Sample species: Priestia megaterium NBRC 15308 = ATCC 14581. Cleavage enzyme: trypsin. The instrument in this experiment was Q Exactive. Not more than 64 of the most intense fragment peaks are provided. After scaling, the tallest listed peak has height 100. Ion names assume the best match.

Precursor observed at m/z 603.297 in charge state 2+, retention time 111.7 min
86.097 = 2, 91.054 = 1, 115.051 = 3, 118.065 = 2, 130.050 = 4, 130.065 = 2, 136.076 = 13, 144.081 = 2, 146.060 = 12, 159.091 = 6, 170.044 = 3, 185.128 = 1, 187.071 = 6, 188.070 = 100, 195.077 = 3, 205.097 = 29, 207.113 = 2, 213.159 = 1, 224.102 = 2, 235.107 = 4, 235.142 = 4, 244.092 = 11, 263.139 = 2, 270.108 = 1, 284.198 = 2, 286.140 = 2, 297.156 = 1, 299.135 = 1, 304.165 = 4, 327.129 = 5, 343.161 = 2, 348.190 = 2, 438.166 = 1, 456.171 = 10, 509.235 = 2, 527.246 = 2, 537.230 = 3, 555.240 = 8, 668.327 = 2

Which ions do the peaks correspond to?
205.097 [y1]; 304.165 [y2]; 270.108 [b3]; 327.129 [b4]; 456.171 [b5]; 555.240 [b6]; 668.327 [b7]; 195.077 [b2-H2O]; 438.166 [b5-H2O]; 537.230 [b6-H2O]; 299.135 [a4]; 527.246 [a6]; 244.092 [int(GGE)]; 284.198 [int(VLA)]; 286.140 [int(GEV)]; 343.161 [int(GGEV)]; 348.190 [int(LAY)]; 86.097 [Imm-L/I]; 136.076 [Imm-Y]; 159.091 [Imm-W]

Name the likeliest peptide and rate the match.
[Gln->pyro-Glu]-QTGGEVLAYVW 0.99

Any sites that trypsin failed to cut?
None were missed.

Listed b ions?
b3, b4, b5, b6 and b7.